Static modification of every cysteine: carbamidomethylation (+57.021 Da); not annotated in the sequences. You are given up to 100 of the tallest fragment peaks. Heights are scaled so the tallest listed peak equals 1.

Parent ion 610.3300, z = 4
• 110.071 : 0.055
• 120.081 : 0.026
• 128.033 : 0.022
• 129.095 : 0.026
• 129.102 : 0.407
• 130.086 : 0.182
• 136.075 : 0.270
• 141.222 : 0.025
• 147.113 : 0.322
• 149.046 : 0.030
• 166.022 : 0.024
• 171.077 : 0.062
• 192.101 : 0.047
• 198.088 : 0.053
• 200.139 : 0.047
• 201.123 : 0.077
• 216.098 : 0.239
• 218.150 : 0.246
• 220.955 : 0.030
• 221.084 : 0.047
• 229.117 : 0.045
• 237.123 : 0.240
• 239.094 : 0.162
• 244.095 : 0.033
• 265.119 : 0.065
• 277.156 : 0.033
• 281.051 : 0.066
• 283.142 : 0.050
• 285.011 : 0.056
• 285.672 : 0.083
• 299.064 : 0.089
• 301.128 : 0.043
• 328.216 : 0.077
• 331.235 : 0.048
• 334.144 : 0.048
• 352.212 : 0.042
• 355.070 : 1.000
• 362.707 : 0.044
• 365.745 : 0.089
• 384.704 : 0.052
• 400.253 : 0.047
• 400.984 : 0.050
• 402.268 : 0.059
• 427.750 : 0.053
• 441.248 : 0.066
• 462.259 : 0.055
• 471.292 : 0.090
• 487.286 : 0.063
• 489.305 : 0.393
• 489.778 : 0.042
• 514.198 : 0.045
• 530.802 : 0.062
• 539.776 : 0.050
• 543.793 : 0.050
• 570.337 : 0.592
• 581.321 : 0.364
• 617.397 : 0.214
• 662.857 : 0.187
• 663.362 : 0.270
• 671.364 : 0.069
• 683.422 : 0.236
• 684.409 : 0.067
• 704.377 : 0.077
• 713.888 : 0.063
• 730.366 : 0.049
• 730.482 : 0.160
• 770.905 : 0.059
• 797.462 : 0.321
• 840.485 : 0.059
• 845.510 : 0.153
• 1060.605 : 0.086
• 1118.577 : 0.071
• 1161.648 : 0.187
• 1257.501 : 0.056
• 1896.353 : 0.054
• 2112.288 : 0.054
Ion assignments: 129.102: y1-H2O | 130.086: y1-NH3 | 136.075: immonium Y | 147.113: y1 | 198.088: int NT-H2O | 200.139: y2-H2O | 201.123: y2-NH3 | 216.098: int NT | 218.150: y2 | 229.117: int LD | 237.123: int TY-CO | 244.095: int QD | 265.119: int TY | 277.156: b5-NH3++ | 285.672: b5++ | 331.235: y3 | 365.745: y7++ | 400.253: int LKSA | 402.268: y4 | 441.248: b8-NH3++ | 471.292: y5-H2O | 487.286: y9++ | 489.305: y5 | 530.802: y10++ | 570.337: b5 | 581.321: y11++ | 617.397: y6 | 662.857: y12++ | 663.362: y12++ isotope | 683.422: b6 | 704.377: y13-H2O++ | 730.482: y7 | 797.462: b7 | 845.510: y8 | 1060.605: y10 | 1161.648: y11
Match: GKRLDINTNTYTSQDLKSALAK at M+1
Assignment confidence: possible
Other possibilities: GKRLDINTN(+0.98)TYTSQDLKSALAK [unlikely]
Taxon: Homo sapiens

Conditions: The sample analysed here came from Homo sapiens. Proteolysis was carried out with trypsin. Dissociation method: HCD.